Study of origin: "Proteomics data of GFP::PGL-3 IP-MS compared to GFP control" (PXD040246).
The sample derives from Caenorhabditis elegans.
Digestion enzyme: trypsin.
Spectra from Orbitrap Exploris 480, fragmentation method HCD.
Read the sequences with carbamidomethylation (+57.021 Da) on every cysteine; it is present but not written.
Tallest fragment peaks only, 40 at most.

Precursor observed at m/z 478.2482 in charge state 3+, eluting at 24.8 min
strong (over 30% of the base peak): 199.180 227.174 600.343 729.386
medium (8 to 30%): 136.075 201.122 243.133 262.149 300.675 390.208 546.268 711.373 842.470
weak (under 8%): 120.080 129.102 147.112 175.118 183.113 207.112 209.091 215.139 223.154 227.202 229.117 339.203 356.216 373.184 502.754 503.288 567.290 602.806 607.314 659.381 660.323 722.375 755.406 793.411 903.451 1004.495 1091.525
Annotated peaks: a2 201.122; y9++ 546.268; y1 175.118; b2 229.117; y10++ 602.806; y8++ 502.754; y9 1091.525; y5 659.381; y11++ 660.323; y7 903.451; y8 1004.495
Top candidate: LDISTDEEINKR
Assignment confidence: highly likely
Modifications: none
Formula: C59H101N17O24
Error: +1.6 ppm
Explained intensity: 13%
Source protein: Choline/carnitine acyltransferase domain-containing protein (B0395.3, Q17499)
Position in protein: 366-377
Precursor neutral mass: 1431.723 Da
Order not fixed by the main ion series: D6-E7, E8-K11